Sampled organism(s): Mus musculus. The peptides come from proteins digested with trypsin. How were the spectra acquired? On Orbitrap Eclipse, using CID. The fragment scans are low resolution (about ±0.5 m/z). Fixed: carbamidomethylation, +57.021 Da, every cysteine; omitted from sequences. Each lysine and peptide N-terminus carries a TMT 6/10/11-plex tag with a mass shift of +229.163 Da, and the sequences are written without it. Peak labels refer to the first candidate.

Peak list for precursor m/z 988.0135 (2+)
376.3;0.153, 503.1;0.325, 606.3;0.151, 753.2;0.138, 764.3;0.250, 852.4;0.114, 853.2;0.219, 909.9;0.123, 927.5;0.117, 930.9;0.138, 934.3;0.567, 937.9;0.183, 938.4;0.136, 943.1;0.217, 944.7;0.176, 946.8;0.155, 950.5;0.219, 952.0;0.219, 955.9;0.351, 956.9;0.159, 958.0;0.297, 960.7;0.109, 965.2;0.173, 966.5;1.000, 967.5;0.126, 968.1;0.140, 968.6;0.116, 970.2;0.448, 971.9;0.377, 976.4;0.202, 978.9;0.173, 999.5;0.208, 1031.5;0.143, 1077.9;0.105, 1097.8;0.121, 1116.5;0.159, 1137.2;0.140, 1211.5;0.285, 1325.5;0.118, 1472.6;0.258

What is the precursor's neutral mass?
M = (m/z − 1.00728) × 2 = 1974.012 Da.

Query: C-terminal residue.
K, that is, lysine.

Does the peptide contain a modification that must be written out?
No modifications to list.

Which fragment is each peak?
y1 (376.3), b3 (503.1), y3 (606.3), b5 (764.3), y5 (852.4), b7 (976.4), p-H2O²⁺ (978.9), y6 (999.5), y8 (1211.5), y9 (1325.5), y10 (1472.6)

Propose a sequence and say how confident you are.
SADFNPDFVFTEK (confidence 0.99)

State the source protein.
Probable ATP-dependent RNA helicase DDX27 (Ddx27, Q921N6), residues 48 to 60.

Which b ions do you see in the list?
b3, b5 and b7.

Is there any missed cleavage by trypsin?
It has none.